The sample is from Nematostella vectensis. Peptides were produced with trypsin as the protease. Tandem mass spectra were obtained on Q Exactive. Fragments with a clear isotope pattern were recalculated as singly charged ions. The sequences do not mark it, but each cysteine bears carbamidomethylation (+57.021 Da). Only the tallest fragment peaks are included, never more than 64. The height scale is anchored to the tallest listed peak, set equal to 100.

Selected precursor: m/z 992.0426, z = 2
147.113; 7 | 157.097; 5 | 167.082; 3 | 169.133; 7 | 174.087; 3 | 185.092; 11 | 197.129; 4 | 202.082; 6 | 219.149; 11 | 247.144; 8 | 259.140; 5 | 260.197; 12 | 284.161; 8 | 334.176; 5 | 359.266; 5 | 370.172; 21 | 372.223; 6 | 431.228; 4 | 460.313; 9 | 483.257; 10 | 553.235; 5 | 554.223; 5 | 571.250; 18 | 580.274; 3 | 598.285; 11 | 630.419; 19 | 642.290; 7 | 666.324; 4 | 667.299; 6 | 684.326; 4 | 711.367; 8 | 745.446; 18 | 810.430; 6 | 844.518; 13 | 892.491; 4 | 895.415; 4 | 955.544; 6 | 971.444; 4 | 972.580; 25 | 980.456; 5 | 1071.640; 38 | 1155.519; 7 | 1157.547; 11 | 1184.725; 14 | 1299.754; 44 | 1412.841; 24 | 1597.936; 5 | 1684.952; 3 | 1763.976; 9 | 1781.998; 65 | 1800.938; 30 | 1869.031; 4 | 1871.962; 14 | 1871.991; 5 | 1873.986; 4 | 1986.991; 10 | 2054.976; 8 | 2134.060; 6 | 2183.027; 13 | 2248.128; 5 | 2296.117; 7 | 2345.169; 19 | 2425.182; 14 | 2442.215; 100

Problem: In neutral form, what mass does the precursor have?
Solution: From (m/z − 1.00728) × 2 we get 1982.071 Da.

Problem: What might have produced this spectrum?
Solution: NSPSGQIDIVQVDGLTVLK
How sure: 99%

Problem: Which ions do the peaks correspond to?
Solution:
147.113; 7 y1+ | 157.097; 5 internal SP-CO | 167.082; 3 internal SP-H2O | 169.133; 7 unknown | 174.087; 3 a2+ | 185.092; 11 internal SP | 197.129; 4 unknown | 202.082; 6 b2+ | 219.149; 11 unknown | 247.144; 8 unknown | 259.140; 5 unknown | 260.197; 12 y2+ | 284.161; 8 unknown | 334.176; 5 unknown | 359.266; 5 y3+ | 370.172; 21 internal PSGQ | 372.223; 6 unknown | 431.228; 4 unknown | 460.313; 9 y4+ | 483.257; 10 internal PSGQI | 553.235; 5 b6-H2O+ | 554.223; 5 b6-NH3+ | 571.250; 18 b6+ | 580.274; 3 unknown | 598.285; 11 internal PSGQID | 630.419; 19 y6+ | 642.290; 7 unknown | 666.324; 4 b7-H2O+ | 667.299; 6 b7-NH3+ | 684.326; 4 b7+ | 711.367; 8 unknown | 745.446; 18 y7+ | 810.430; 6 unknown | 844.518; 13 y8+ | 892.491; 4 unknown | 895.415; 4 b9-NH3+ | 955.544; 6 y9-NH3+ | 971.444; 4 unknown | 972.580; 25 y9+ | 980.456; 5 unknown | 1071.640; 38 y10+ | 1155.519; 7 unknown | 1157.547; 11 unknown | 1184.725; 14 y11+ | 1299.754; 44 y12+ | 1412.841; 24 y13+ | 1597.936; 5 unknown | 1684.952; 3 y16+ | 1763.976; 9 y17-H2O+ | 1781.998; 65 y17+ | 1800.938; 30 unknown | 1869.031; 4 y18+ | 1871.962; 14 unknown | 1871.991; 5 unknown | 1873.986; 4 unknown | 1986.991; 10 unknown | 2054.976; 8 unknown | 2134.060; 6 unknown | 2183.027; 13 unknown | 2248.128; 5 unknown | 2296.117; 7 unknown | 2345.169; 19 unknown | 2425.182; 14 unknown | 2442.215; 100 unknown

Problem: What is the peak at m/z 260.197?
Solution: m/z 260.197, ion y2+, the last 2 residues (LK), charge 1+.